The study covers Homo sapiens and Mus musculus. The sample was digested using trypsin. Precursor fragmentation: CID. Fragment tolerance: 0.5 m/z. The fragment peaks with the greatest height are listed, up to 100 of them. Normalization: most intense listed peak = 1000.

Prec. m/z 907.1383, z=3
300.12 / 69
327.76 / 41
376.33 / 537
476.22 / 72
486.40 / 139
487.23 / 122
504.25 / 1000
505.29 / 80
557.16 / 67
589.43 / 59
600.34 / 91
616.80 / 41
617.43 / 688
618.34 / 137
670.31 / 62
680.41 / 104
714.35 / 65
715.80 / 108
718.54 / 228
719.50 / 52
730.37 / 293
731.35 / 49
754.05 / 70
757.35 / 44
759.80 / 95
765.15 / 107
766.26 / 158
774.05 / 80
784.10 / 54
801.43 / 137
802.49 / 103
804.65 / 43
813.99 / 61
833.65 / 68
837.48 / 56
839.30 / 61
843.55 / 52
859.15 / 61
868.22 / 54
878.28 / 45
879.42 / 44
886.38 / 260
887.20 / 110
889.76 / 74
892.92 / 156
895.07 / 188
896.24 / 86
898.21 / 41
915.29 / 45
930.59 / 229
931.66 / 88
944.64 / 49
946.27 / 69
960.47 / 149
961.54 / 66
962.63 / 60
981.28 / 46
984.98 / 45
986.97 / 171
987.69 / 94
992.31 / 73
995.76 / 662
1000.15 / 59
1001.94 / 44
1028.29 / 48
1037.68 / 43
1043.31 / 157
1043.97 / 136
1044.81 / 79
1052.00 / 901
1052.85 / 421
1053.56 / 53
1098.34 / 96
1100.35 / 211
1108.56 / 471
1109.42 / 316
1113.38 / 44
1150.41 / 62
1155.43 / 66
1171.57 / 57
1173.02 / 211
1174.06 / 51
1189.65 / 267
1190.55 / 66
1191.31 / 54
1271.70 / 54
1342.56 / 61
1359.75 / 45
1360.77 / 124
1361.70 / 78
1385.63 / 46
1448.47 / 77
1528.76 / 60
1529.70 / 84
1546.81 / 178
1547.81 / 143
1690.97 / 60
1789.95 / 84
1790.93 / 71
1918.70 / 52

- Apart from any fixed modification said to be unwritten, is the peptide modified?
  Modified: yes (a TMT 6/10/11-plex tag on K23).

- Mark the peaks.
  376.33 = y1, 504.25 = y2, 617.43 = y3, 730.37 = y4, 801.43 = y5, 930.59 = y6, 1359.75 = y11, 680.41 = y11++, 766.26 = y13++, 944.64 = y16++, 476.22 = b4, 589.43 = b5, 718.54 = b6, 1189.65 = b10, 1360.77 = b12, 1546.81 = b14, 774.05 = b14++, 1690.97 = b16, 1789.95 = b17, 1918.70 = b18, 995.76 = b19++, 1052.00 = b20++, 1108.56 = b21++, 1173.02 = b22++, 486.40 = y2-H2O, 600.34 = y3-NH3, 1171.57 = b10-H2O, 1342.56 = b12-H2O, 1528.76 = b14-H2O, 1529.70 = b14-NH3, 765.15 = b14-H2O++, 886.38 = b17-H2O++, 1043.31 = b20-H2O++, 715.80 = b13-H2O++ or b13-NH3++, 505.29 = y2 iso1, 618.34 = y3 iso1, 719.50 = b6 iso1, 731.35 = y4 iso1, 931.66 = y6 iso1, 1190.55 = b10 iso1, 1361.70 = b12 iso1, 1547.81 = b14 iso1, 1790.93 = b17 iso1

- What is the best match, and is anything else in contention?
  QEAFLENEDLGNSVGSVEALLQK[TMT6plex] - very strong, 99%